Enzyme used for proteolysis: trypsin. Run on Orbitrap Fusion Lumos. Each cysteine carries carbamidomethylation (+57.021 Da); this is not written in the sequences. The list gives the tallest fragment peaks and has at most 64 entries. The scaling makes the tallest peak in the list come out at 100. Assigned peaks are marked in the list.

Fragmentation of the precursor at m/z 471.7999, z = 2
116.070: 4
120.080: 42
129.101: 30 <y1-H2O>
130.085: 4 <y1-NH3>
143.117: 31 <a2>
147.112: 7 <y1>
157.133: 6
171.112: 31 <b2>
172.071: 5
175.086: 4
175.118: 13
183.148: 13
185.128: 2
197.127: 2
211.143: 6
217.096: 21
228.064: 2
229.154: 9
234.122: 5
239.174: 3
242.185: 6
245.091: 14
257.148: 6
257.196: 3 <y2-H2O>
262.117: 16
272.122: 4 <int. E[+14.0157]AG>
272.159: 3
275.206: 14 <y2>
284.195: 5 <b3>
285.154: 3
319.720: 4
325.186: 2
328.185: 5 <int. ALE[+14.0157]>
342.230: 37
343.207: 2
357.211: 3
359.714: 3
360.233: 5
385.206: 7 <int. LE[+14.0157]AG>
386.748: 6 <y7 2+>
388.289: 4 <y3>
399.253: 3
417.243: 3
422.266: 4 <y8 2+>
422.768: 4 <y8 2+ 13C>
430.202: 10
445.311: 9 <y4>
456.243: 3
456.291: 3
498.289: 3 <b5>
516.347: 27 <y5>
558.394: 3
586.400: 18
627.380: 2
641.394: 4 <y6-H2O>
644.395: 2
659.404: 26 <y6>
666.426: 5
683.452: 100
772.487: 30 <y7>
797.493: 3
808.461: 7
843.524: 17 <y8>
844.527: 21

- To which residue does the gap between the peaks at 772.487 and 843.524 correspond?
  Difference 71.037, in line with alanine (A) (residue mass 71.037).

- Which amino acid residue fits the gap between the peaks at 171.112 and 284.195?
  Gap: 113.083 | Match: leucine or isoleucine (L/I) | Residue mass: 113.084

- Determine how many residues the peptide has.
  Its length is 9 residues.

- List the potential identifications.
  VALE[+14.0157]AGLKK, 0.90